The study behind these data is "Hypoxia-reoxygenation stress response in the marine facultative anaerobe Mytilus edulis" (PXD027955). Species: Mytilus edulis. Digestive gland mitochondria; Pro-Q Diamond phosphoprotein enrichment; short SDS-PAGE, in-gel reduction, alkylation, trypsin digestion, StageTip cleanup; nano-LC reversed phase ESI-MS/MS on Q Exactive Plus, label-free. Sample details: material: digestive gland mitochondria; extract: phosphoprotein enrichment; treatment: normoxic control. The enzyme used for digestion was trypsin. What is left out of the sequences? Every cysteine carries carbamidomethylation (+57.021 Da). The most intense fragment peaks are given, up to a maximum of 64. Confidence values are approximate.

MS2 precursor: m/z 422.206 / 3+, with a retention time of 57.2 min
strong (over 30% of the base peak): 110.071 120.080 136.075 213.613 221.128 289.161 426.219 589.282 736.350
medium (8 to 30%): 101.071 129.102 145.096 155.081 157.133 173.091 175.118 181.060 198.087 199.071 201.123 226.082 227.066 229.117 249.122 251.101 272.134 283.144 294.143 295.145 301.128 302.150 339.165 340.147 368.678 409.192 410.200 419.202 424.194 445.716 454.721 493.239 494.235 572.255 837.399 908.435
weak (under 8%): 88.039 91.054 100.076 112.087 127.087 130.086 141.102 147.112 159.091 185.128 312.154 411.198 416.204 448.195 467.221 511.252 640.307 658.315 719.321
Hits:
1) QDLATFYHNR, probability 0.99
Chemical formula: C56H81N17O17
Calculated mass: 1263.5996 Da
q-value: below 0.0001
Taxon: Mytilus edulis
Observed mass: 1263.596 Da
Identified fragments: immonium D (88.039), a1 (101.071), immonium H (110.071), immonium R-NH3 (112.087), immonium F (120.080), immonium Y (136.075), internal-AT-CO (145.096), internal-AT-H2O (155.081), internal-LA-CO (157.133), internal-AT (173.091), y1 (175.118), internal-LA (185.128), internal-DL-CO (201.123), y3++ (213.613), internal-TF-CO (221.128), b2-H2O (226.082), b2-NH3 (227.066), internal-DL (229.117), internal-TF (249.122), y2-NH3 (272.134), y2 (289.161), y4++ (295.145), internal-YH (301.128), b3-H2O (339.165), b3-NH3 (340.147), y5++ (368.678), y3-NH3 (409.192), b4-H2O (410.200), parent-H2O+++ (416.204), y6++ (419.202), y3 (426.219), y7-H2O++ (445.716), internal-FYH (448.195), y7++ (454.721), b5-H2O (511.252), y4-NH3 (572.255), y4 (589.282), b6-H2O (658.315), y5-NH3 (719.321), y5 (736.350), y6 (837.399), y7 (908.435)